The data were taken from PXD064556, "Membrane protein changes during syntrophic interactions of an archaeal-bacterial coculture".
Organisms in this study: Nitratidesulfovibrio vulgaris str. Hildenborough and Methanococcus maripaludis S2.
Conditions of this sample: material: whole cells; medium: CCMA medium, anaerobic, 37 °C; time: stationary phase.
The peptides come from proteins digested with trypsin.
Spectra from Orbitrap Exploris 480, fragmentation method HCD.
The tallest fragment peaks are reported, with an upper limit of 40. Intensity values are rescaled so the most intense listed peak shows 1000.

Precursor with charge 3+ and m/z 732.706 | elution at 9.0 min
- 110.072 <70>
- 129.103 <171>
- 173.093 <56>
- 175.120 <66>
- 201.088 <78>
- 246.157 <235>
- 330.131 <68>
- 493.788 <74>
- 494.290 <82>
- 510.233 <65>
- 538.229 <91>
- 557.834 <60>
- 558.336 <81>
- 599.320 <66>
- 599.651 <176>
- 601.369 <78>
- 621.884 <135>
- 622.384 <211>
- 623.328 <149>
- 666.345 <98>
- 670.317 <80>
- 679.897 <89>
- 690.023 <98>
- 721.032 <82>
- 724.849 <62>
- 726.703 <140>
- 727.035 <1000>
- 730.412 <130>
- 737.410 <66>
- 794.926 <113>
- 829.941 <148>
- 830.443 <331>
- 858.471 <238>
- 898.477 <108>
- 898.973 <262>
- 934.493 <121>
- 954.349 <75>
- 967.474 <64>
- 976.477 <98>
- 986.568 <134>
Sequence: EAEAHADDDKKKQELIEAR (almost certain, 99%)
PTMs: none | Elemental formula: C91H150N28O35 | Explained intensity: 60% | Protein match: Chaperone protein DnaK (dnaK, Q72DW8) | Position in protein: 513-531 | Protein's organism: Nitratidesulfovibrio vulgaris | Neutral mass: 2195.096 Da
Fragment matches: 727.035 = p-17(3+) | 858.471 = y7 | 246.157 = y2 | 829.941 = y14(2+) | 726.703 = p-18(3+) | 621.884 = y10(2+) | 986.568 = y8 | 730.412 = y6 | 898.477 = y15(2+) | 538.229 = b5 | 494.290 = y8(2+) isotope | 558.336 = y9(2+) isotope | 601.369 = y5 | 201.088 = b2 | 954.349 = b9 | 493.788 = y8(2+) | 110.072 = H immonium | 330.131 = b3 | 175.120 = y1 | 510.233 = a5 | 967.474 = b17-17(2+) | 724.849 = b13-18(2+) | 557.834 = y9(2+) | 173.093 = a2